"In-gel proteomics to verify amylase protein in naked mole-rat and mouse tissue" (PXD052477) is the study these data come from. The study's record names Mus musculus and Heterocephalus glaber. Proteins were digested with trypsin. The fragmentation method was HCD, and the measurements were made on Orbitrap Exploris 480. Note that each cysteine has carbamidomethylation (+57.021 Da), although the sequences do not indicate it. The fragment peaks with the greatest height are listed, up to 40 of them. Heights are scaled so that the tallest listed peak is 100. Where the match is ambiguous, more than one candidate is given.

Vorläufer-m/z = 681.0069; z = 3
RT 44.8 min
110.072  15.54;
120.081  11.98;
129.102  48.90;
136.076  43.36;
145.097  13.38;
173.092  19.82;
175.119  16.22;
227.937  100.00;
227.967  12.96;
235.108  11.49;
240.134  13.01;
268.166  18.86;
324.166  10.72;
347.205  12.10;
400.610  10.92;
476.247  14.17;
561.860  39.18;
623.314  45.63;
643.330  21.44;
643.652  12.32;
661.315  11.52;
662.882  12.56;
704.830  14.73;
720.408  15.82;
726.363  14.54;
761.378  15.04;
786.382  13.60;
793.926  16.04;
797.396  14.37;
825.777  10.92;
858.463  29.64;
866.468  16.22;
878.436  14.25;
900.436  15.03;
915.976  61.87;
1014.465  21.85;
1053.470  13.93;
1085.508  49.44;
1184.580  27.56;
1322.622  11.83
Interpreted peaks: 175.119 is y1 | 347.205 is y3 | 476.247 is y4 | 623.314 is y5 | 786.382 is y6 | 900.436 is y7 | 1014.465 is y8 | 1085.508 is y9 | 1184.580 is y10 | 661.315 is y11(2+) | 704.830 is y12(2+) | 761.378 is y13(2+) | 878.436 is y15(2+) | 173.092 is b2 | 268.166 is b3-18 | 145.097 is a2 | 235.108 is YA internal | 324.166 is SHV internal | 110.072 is Imm-H | 120.081 is Imm-F | 136.076 is Imm-Y
Call: ATLYALSHVANNYFEATR, 0.90
Modified residues: none
Precursor mass error: -3.7 ppm
Share of listed intensity explained: 47%
Stretches of unproven order: A1-T2, Y4-A5, A16-T17